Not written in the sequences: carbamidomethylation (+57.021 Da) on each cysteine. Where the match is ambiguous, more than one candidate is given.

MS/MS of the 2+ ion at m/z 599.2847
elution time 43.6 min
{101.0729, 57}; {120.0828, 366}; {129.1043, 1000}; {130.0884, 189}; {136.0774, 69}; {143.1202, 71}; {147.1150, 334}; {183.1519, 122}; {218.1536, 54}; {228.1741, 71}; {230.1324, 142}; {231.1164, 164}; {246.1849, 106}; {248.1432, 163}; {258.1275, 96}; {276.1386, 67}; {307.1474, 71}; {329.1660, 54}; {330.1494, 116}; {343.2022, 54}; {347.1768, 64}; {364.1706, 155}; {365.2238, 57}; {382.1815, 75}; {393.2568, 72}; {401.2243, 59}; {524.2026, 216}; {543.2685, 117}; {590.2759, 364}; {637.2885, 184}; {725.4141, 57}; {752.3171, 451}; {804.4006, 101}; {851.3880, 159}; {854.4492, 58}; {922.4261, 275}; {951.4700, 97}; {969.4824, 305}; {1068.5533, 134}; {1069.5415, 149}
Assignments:
  101.0729 a1
  120.0828 imm F
  129.1043 y1-H2O
  130.0884 y1-NH3
  147.1150 y1
  248.1432 a2
  258.1275 b2-H2O
  276.1386 b2
  307.1474 y2
  329.1660 b3-H2O
  330.1494 b3-NH3
  347.1768 b3
  364.1706 y3
  524.2026 y4
  543.2685 b5-H2O
  590.2759 p-H2O++
  637.2885 y5
  752.3171 y6
  851.3880 y7
  922.4261 y8
Best match: QFAVDICGCK
Confidence: very strong
Runners-up: -
Mass error: +19.2 ppm; Bonds covered: 8 of 9; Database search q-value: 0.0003; Taxon: Brochothrix thermosphacta; Measured neutral mass: 1196.555 Da; Order not fixed by the main ion series: Q1-F2
Probably co-isolated: KVDEAFNFVK [z=2] - b2 228.1741, y2 246.1849, b3 343.2022, y3 393.2568, y6 725.4141, b7 804.4006, y7 854.4492, b8 951.4700, y8 969.4824, y9 1068.5533

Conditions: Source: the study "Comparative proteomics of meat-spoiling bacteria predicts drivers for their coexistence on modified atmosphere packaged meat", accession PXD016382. Conditions of this sample: material: bacterial cells; medium: meat simulation medium; time: exponential growth phase. Digestion: trypsin. Acquisition details: instrument Q Exactive HF-X, fragmentation HCD.